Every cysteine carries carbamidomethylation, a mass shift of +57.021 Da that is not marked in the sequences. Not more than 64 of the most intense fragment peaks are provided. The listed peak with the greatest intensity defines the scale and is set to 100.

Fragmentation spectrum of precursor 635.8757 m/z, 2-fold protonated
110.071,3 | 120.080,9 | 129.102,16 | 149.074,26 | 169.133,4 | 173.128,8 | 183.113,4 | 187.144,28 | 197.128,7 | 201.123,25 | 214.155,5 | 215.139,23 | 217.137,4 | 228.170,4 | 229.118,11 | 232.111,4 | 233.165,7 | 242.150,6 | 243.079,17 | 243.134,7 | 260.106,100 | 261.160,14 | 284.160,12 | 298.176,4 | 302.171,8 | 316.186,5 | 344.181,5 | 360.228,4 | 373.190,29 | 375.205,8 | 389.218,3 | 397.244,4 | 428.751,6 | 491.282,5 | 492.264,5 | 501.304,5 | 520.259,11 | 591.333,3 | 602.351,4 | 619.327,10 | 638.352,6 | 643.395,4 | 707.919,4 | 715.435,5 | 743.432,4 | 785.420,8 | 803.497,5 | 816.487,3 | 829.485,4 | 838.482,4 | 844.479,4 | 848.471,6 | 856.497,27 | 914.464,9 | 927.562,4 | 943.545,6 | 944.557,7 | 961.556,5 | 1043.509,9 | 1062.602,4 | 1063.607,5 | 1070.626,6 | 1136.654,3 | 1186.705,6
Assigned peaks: y_3 = 375.205 | y_8 = 856.497 | y_8++ = 428.751 | y_10 = 1070.626 | b_2 = 201.123 | b_3 = 302.171 | y_1-H2O = 129.102 | y_8-H2O = 838.482 | b_2-H2O = 183.113 | b_3-H2O = 284.160 | b_4-H2O = 397.244 | a_2 = 173.128
Sequence: SLTLPALSLPMK, 90%
Modified residues: none
Intensity explained: 21%
Bonds covered: 4 of 11
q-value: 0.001
Source protein: Rho GTPase-activating protein 31 (ARHGAP31, Q2M1Z3)
Residues: 235-246
Protein's organism: Homo sapiens
Neutral mass: 1269.737 Da

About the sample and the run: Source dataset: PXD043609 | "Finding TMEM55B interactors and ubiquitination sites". Material from Homo sapiens was analysed. Sample details: strain: U2OS; material: cells; genotype: overexpression of TMEM55B-GFP; extract: GFP immunoprecipitation, gel bands. Proteolysis: trypsin. Recorded with HCD fragmentation (instrument: Orbitrap Fusion Lumos).